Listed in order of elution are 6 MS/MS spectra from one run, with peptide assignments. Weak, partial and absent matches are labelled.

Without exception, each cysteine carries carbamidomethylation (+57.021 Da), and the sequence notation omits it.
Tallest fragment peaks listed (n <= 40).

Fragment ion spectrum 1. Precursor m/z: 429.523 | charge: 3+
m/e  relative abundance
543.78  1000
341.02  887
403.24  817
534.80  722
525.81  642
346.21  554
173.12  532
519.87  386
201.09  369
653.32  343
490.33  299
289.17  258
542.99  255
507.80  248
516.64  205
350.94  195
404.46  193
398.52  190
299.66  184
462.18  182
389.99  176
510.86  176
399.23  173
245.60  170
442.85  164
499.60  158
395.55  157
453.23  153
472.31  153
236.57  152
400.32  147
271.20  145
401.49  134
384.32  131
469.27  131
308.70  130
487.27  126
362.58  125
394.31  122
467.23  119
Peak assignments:
289.17: y3 +GGR
346.21: y4 +G
403.24: y5 +G
490.33: y6 +S
245.60: y6^2+
394.31: y9^2+ +E[Cation:Al]GS
487.27: y11^2+ +EG
543.78: y12^2+ +L
201.09: b2 +SL
653.32: b6
399.23: b8^2+ +GS
442.85: b9^2+ +S
271.20: y3-H2O
462.18: b10-H2O^2+
173.12: a2
472.31: a5 or y6-H2O
Putative IDs: {"SLLEGEGSSGGGGR plus an aluminium ion in place of three protons (+23.958 Da), site not determined": "high, 90%"}
Protein: Keratin, type I cytoskeletal 10 (KRT10, P13645); Neutral mass: 1285.547 Da

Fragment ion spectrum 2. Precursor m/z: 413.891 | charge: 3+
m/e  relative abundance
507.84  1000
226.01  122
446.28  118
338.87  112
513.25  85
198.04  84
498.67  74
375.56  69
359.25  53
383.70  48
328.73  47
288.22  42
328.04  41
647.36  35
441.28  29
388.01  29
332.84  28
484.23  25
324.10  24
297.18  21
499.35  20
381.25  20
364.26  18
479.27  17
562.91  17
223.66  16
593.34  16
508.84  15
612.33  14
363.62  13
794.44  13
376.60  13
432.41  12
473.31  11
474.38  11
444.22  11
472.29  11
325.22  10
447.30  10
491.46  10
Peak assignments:
288.22: y2 +IR
359.25: y3 +A
446.28: y4 +S
593.34: y5 +F
297.18: y5^2+
332.84: y6^2+ +A
507.84: y9^2+ +PRP
338.87: y9^3+
226.01: b2 +D[Dehydrated]Q
647.36: b6
794.44: b7 +F
441.28: b8^2+ +S
198.04: a2
447.30: y4 isotope
Putative IDs: {"D[Dehydrated]QPRPAFSAIR": "moderate, 80%"}
Neutral mass: 1238.651 Da

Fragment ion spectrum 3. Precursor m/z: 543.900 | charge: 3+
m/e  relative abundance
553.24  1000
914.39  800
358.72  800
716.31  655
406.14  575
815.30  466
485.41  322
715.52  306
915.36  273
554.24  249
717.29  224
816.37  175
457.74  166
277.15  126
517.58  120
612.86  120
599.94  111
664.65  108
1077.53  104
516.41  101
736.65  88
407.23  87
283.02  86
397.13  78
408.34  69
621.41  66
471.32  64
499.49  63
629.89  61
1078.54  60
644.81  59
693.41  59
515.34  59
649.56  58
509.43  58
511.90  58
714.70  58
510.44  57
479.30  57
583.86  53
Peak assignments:
406.14: y3 +CAR
553.24: y4 +F
277.15: y4^2+
716.31: y5 +Y
358.72: y5^2+
621.41: y10^2+
664.65: y11^2+ +S
715.52: y12^2+ +T
914.39: b9
457.74: b9^2+
1077.53: b10 +Y
612.86: b11^2+ +F
815.30: b8 or y6
407.23: y3 isotope
554.24: y4 isotope
717.29: y5 isotope
915.36: b9 isotope
1078.54: b10 isotope
Putative IDs: {"SLTSEDSAVYFCAR with an aluminium ion in place of three protons (+23.958 Da) (unlocalised)": "high, 90%"}
Neutral mass: 1628.678 Da

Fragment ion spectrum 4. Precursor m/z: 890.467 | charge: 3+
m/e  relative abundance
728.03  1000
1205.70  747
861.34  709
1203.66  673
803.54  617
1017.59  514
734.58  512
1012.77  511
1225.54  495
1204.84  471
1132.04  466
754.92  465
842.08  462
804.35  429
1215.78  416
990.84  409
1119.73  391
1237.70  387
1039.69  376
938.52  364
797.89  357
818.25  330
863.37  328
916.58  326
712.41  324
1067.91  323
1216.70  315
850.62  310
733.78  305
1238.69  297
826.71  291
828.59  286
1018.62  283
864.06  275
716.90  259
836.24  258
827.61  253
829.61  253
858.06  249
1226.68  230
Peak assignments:
803.54: y7
916.58: y8 +L
1017.59: y9 +T
1203.66: y10 +W
716.90: y12^2+ +TK
1012.77: y17^2+
1237.70: b10
990.84: b16^2+
842.08: y14^2+ or b21^3+
1018.62: y9 isotope
1204.84: y10 isotope
1238.69: b10 isotope
Putative IDs: {"FLEQQNKVLDTKWTLLQEQGTK plus a sodium ion in place of a proton (+21.982 Da), site not determined": "low, 40%"}
Neutral mass: 2668.379 Da

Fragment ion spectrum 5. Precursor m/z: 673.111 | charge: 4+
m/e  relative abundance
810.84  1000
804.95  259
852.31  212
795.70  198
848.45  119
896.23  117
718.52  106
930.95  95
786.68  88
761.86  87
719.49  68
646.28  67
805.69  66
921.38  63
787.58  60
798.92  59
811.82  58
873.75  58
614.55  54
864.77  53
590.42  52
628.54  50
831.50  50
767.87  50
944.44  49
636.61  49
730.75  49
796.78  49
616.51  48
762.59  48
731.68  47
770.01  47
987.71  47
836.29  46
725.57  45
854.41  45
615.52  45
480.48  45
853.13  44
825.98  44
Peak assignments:
590.42: y5
718.52: y6 +Q
831.50: y7 +L
944.44: y8 +L
795.70: y13^2+
852.31: y14^2+ +L
810.84: y20^3+
848.45: y21^3+ +L
646.28: b5
987.71: b8 +NKV
786.68: b19^3+ or y13-H2O^2+
Putative IDs: {"FLEQQNKVLETKWTLLQEQGT[Formyl]K": "moderate, 75%"}
Neutral mass: 2688.415 Da

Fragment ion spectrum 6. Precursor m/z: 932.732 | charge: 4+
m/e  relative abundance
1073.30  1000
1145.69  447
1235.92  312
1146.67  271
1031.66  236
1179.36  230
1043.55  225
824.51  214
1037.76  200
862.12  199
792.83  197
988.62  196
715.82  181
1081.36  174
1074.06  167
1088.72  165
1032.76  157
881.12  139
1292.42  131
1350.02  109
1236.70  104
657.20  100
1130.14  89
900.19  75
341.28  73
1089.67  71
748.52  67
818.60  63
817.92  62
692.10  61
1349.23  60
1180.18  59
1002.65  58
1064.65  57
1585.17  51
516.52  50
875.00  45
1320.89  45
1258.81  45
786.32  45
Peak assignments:
341.28: y3 +PPK
748.52: y6 +FIF
1031.66: y9 +PSV
516.52: y9^2+
1088.72: y10 +G
1145.69: y11 +G
1258.81: y12 +L
792.83: y15^2+ +PDL
1037.76: b18^2+
1073.30: b19^2+ +A
1179.36: b21^2+ +PD
1235.92: b22^2+ +L
1292.42: b23^2+ +L
1320.89: b24^2+ +G
1349.23: b25^2+ +G
1032.76: y9 isotope
1089.67: y10 isotope
1146.67: y11 isotope
Putative IDs: {"VPITQNPCPPLKE[Methyl]CPPCAAPDLLGGPSVFIFPPK": "very low, 20%", "VPITQNPCPPLK[Methyl]ECPPCAAPDLLGGPSVFIFPPK": "very low, 10%"}
Too few site-determining ions to place the modification firmly.
Neutral mass: 3726.899 Da

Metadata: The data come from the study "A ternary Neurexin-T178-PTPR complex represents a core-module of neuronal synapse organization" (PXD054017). Species listed for the study: Mus musculus and Rattus norvegicus. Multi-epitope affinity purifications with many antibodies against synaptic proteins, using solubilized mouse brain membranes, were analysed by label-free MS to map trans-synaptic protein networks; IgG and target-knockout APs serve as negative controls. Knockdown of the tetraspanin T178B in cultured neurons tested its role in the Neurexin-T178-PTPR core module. Recorded for this sample: material: brain membrane fraction; genotype: HA-CBLN1 knock-in; treatment: affinity purification with anti-HA-CBLN1; method: Orbitrap Elite, CID top10. Protease used: trypsin. Fragment m/z values are accurate only to about 0.5.